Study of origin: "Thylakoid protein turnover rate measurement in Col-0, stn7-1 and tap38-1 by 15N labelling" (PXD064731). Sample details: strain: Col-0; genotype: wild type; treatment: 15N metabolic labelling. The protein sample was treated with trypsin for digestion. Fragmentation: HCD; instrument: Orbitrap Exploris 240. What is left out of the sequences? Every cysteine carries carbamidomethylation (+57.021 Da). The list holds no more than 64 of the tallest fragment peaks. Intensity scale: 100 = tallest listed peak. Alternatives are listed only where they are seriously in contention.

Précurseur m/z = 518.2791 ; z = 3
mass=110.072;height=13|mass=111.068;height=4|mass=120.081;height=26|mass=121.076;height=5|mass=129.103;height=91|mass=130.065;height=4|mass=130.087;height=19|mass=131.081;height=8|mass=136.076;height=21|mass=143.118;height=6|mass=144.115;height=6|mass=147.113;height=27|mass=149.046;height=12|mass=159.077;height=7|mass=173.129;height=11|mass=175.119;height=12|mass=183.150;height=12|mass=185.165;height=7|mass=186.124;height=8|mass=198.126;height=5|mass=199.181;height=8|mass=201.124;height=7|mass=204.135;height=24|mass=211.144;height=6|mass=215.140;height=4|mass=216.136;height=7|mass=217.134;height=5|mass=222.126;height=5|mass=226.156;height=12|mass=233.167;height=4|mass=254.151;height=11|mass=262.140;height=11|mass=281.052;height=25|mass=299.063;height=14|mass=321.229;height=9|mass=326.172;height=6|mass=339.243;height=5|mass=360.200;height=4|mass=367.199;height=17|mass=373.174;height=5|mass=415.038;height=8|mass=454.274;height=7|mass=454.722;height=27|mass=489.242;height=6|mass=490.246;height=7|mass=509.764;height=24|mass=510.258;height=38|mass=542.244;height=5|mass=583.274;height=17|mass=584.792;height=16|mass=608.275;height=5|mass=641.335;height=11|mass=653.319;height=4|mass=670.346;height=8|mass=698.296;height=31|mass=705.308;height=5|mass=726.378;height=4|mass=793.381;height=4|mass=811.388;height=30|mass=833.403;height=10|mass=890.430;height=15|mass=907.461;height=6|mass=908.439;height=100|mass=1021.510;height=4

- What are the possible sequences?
  ASLLFGTHHVVEDK
Conf.: high
Other candidates: none

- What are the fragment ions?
  147.11: y1 +K
262.14: y2 +D
490.25: y4 +VE
726.38: y6 +HV
1021.51: y9 +GTH
584.79: y10(2+) +F
641.34: y11(2+) +L
159.08: b2 +AS
129.10: y1-H2O
130.09: y1-NH3
373.17: y3-H2O
254.15: b3-H2O
131.08: a2
110.07: immonium H
120.08: immonium F

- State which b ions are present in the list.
  b2.

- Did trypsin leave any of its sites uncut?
  There are none.